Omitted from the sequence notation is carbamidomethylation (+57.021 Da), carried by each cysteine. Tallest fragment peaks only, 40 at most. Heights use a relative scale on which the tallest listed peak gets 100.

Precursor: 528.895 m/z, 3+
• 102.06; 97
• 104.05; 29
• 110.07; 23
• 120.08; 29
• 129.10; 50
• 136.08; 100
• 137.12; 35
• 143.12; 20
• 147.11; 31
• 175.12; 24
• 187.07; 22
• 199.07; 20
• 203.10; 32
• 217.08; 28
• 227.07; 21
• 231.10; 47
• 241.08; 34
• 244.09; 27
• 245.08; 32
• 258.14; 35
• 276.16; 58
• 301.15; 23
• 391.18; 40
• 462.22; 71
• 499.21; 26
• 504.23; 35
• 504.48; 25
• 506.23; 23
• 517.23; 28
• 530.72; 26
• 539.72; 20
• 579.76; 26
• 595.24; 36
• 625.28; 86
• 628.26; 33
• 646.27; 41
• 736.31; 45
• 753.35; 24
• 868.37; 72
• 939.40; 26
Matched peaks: imm E 102.06 | y1-H2O 129.10 | imm Y 136.08 | y1 147.11 | int EG 187.07 | a2 203.10 | int DE-CO 217.08 | int DE-H2O 227.07 | b2 231.10 | int DQ 244.09 | int DE 245.08 | y2-H2O 258.14 | y2 276.16 | y3 391.18 | y4 462.22 | b5-H2O 499.21 | b5 517.23 | y5 625.28 | b6-H2O 628.26 | b6 646.27 | y6-NH3 736.31 | y6 753.35 | y7 868.37 | y8 939.40
Peptide: TEGTQEADQYADEK
Conf.: very high
Modifications: none; Bond coverage: 10 of 13; Protein match: A-kinase anchor protein 12 (AKAP12, Q02952); Species: Homo sapiens; Neutral mass: 1583.663 Da; Order not shown by the fragments: T1-E2, G3-Q5

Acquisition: The origin of the sample is Homo sapiens. Conditions of this sample: material: prostate tissue, FFPE radical prostatectomy; extract: whole cell protein extract, FASP digest; method: super-SILAC spike-in, SAX fractionation, Q Exactive. Digestion protease: trypsin. Method used for fragmentation: HCD.